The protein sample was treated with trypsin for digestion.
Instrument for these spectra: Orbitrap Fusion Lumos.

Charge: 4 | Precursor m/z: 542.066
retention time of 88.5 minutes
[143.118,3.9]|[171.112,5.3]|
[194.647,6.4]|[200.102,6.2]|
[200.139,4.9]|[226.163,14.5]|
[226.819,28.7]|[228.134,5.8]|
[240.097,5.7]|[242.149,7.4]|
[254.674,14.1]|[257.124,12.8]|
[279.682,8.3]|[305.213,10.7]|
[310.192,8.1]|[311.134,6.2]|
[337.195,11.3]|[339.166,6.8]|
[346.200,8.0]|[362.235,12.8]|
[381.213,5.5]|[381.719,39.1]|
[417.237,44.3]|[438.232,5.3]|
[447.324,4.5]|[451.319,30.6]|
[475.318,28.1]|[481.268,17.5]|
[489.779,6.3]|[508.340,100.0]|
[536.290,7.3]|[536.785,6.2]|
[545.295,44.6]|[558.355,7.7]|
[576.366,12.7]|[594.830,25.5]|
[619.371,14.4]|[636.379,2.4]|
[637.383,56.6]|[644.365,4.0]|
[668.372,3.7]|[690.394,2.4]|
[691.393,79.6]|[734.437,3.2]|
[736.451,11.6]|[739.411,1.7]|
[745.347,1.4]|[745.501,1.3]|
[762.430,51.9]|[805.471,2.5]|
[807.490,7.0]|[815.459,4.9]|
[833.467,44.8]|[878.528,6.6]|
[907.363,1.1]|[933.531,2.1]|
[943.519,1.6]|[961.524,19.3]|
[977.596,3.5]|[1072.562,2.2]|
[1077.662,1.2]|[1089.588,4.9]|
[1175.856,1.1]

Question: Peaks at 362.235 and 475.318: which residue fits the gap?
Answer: The step is 113.083; leucine or isoleucine (L/I) has residue mass 113.084 and matches it.

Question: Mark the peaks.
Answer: 451.319 (y1 +K(+304.21)); 226.163 (y1(2+)); 508.340 (y2 +G); 254.674 (y2(2+)); 637.383 (y3 +E); 736.451 (y4 +V); 807.490 (y5 +A); 878.528 (y6 +A); 977.596 (y7 +V); 362.235 (b1 +(+304.21)-G); 475.318 (b2 +L); 576.366 (b3 +T); 691.393 (b4 +D); 762.430 (b5 +A); 833.467 (b6 +A); 961.524 (b7 +Q); 1089.588 (b8 +Q); 619.371 (y3-H2O); 310.192 (y3-H2O(2+)); 558.355 (b3-H2O); 815.459 (b6-H2O); 943.519 (b7-H2O); 1072.562 (b8-NH3); 447.324 (a2); 734.437 (a5); 805.471 (a6); 933.531 (a7); 143.118 (int(VA-CO)); 171.112 (int(VA)); 200.102 (int(AQ)); 200.139 (int(QV-CO)); 228.134 (int(QV)); 242.149 (int(VAA)); 257.124 (int(QQ)); 305.213 (intact tag)

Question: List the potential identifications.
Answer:
  (+304.21)-GLTDAAQQVVAAVEGK(+304.21) (very high, 99%)

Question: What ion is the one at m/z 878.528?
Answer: m/z 878.528 corresponds to y6, i.e. the last 6 residues (AAVEGK), charge 1+.

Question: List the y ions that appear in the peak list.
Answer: y1, y2, y3, y4, y5, y6 and y7.

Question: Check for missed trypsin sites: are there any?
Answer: It has none.